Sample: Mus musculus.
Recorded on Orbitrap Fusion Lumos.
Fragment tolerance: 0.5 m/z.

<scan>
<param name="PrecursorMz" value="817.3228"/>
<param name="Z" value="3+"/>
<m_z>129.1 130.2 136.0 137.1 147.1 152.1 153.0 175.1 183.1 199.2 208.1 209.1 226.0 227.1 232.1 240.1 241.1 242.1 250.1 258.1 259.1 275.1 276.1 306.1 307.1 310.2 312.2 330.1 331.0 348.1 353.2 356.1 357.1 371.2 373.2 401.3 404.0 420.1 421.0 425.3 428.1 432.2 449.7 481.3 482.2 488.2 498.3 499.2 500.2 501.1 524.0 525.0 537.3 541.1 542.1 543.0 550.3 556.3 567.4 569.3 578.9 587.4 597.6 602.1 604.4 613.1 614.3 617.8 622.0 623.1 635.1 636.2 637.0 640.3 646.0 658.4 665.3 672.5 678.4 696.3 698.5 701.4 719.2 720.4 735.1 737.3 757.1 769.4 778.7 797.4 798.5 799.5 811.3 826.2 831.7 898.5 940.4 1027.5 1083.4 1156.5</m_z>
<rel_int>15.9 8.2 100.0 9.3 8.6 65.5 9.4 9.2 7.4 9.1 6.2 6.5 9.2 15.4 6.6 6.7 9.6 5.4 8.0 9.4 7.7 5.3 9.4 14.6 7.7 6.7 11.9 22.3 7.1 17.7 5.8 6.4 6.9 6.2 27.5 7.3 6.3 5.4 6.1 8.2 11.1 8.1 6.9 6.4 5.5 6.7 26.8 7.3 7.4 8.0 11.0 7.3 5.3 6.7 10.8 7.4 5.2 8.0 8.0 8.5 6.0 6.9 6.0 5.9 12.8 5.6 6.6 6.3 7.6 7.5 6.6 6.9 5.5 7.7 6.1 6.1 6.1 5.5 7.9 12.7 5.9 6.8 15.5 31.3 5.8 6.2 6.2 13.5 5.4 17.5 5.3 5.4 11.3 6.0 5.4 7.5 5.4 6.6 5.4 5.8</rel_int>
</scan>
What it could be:
1. EGDS(ph)EKESEKS(ph)DGDPIVDPEK (prob. 45%)
2. EGDS(ph)EKES(ph)EKSDGDPIVDPEK (prob. 40%)
3. EGDSEKES(ph)EKS(ph)DGDPIVDPEK (prob. 15%)
Positional isomers that this scan does not fully resolve.
Taxon: Mus musculus; Measured neutral mass: 2448.947 Da
Explained peaks (top candidate):
- 129.1: y1-H2O
- 147.1: y1
- 258.1: y2-H2O
- 276.1: y2
- 371.2: b4-H3PO4
- 373.2: y3
- 428.1: b7²⁺ or y12-H3PO4³⁺
- 488.2: y4
- 569.3: y5-H2O
- 587.4: y5
- 720.4: b13-H3PO4²⁺
- 797.4: y7
- 811.3: precursor-H2O³⁺